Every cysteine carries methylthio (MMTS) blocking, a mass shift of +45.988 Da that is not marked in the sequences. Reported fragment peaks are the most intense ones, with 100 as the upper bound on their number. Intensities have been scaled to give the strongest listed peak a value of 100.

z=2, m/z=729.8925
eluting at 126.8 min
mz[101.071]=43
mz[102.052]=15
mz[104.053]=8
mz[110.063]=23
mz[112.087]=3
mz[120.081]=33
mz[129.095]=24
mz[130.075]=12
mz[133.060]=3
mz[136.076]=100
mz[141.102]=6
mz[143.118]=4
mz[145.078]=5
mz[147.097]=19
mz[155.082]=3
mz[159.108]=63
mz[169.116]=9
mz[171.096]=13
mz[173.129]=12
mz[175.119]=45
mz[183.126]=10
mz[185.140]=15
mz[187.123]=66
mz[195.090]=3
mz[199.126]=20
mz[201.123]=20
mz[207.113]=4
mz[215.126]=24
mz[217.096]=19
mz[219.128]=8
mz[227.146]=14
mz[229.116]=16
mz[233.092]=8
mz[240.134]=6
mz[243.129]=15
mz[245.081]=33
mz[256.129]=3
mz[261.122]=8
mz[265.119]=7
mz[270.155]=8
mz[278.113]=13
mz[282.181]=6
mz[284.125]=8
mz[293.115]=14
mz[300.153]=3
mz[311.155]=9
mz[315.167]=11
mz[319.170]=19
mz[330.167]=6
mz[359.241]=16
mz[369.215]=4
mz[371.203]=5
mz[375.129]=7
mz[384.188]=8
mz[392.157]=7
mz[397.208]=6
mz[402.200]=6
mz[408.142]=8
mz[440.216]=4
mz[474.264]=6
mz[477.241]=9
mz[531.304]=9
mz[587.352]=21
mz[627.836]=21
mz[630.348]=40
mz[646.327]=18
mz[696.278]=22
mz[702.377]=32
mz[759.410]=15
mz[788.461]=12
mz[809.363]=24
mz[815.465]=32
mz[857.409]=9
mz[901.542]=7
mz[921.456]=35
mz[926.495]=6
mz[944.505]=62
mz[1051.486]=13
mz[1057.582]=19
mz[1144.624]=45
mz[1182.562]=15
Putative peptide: SVQSLEIDLDALR (prob. 99%)
Mods: none | Elemental formula: C62H107N17O23 | Calculated monoisotopic mass: 1457.7726 Da | Precursor mass error: -1.5 ppm | Share of listed intensity explained: 28% | Bonds covered: 9 of 12 | Measured neutral mass: 1457.770 Da
Labelled peaks:
175.119 → y1
359.241 → y3
474.264 → y4
587.352 → y5
702.377 → y6
815.465 → y7
944.505 → y8
1057.582 → y9
1144.624 → y10
315.167 → b3
402.200 → b4
926.495 → y8-18
627.836 → y11-18^2+
384.188 → b4-18
330.167 → SLE internal
101.071 → Q immonium
112.087 → R-17 immonium

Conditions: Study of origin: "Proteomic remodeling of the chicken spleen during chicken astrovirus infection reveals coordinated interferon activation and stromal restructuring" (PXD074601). Origin (species): Gallus gallus. The sample: strain: specific-pathogen-free White Leghorn; material: spleen; time: 4 days post-infection. Digest: trypsin. Note that the instrument was Q Exactive.